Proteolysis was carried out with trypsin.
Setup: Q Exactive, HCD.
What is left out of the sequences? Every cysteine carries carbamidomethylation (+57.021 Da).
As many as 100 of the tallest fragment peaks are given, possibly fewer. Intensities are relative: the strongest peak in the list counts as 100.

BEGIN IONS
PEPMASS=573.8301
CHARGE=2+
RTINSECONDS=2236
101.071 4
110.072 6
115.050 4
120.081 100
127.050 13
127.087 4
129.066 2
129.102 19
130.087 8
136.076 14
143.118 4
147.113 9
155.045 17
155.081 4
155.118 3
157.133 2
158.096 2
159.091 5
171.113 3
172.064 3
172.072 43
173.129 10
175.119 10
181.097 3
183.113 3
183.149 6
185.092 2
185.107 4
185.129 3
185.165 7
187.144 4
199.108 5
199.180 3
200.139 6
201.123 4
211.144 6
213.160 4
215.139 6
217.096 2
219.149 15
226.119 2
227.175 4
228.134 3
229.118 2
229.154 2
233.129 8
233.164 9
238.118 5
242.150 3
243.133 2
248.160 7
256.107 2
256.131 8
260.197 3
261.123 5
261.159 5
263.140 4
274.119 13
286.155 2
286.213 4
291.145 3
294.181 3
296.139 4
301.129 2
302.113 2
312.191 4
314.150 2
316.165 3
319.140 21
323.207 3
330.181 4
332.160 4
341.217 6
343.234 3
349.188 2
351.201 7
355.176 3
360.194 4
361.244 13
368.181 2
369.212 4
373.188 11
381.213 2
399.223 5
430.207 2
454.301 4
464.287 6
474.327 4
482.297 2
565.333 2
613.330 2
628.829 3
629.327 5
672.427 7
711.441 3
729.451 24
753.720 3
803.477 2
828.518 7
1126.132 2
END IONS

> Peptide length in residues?
The peptide is 11 residues long.

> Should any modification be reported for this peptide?
No reportable modification.

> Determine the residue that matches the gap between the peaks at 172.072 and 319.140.
The distance between the peaks is 147.068, which fits the residue mass of phenylalanine (F), 147.068.

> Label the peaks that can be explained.
- F immonium, 120.08
- internal GP-CO, 127.09
- y(1)-H2O, 129.10
- y(1)-NH3, 130.09
- y(1), 147.11
- b(2)-NH3, 155.05
- internal GP, 155.08
- internal PT-CO, 171.11
- b(2), 172.07
- internal PT-H2O, 181.10
- internal TI-CO, 187.14
- internal PT, 199.11
- internal IL-CO, 199.18
- internal TI, 215.14
- internal IL, 227.18
- internal GPT-H2O, 238.12
- y(2), 248.16
- internal GPT, 256.13
- a(3), 291.15
- internal PTI-H2O, 294.18
- b(3)-H2O, 301.13
- b(3)-NH3, 302.11
- internal PTI, 312.19
- b(3), 319.14
- y(3)-H2O, 343.23
- y(3), 361.24
- internal GPTI, 369.21
- y(4), 474.33
- y(6), 672.43
- y(7)-H2O, 711.44
- y(7), 729.45
- y(8), 828.52

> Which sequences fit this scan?
1. GNFVGPTILTK: 0.99

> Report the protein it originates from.
methylmalonate-semialdehyde dehydrogenase (CoA acylating) (A0A1I8H1F5), residues 381 to 391; the same sequence is also encoded elsewhere (other genes: 3).

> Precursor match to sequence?
Error +1.0 ppm vs. calculated m/z 573.8295.

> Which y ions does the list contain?
y1, y2, y3, y4, y6, y7 and y8.